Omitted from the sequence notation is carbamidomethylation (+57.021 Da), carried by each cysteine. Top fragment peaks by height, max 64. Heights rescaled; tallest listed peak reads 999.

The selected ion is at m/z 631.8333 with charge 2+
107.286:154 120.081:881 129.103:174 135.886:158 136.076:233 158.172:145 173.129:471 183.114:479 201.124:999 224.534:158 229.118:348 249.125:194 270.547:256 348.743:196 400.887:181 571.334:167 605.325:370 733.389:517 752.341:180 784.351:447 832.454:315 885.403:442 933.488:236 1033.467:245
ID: VTETVQANSSVK [good, 90%]
Modified residues: none | Monoisotopic mass: 1261.6514 Da | Intensity explained: 45% | Cleavages seen: 5 of 11 | Observed mass: 1261.652 Da | Order not shown by the fragments: V1-T2, A7-K12
Marked peaks:
* 129.103 = y1-H2O+
* 173.129 = a2+
* 183.114 = b2-H2O+
* 201.124 = b2+
* 605.325 = y6+
* 733.389 = y7+
* 832.454 = y8+
* 933.488 = y9+

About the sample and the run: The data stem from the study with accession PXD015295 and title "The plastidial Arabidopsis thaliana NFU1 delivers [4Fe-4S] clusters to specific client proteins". Sample species: Arabidopsis thaliana. Recorded for this sample: material: seedlings; time: 14 days; extract: anti-GFP co-immunoprecipitate. Peptides were generated by digestion with trypsin. Acquired on Q Exactive. Fragments with a clear isotope pattern were recalculated as singly charged ions.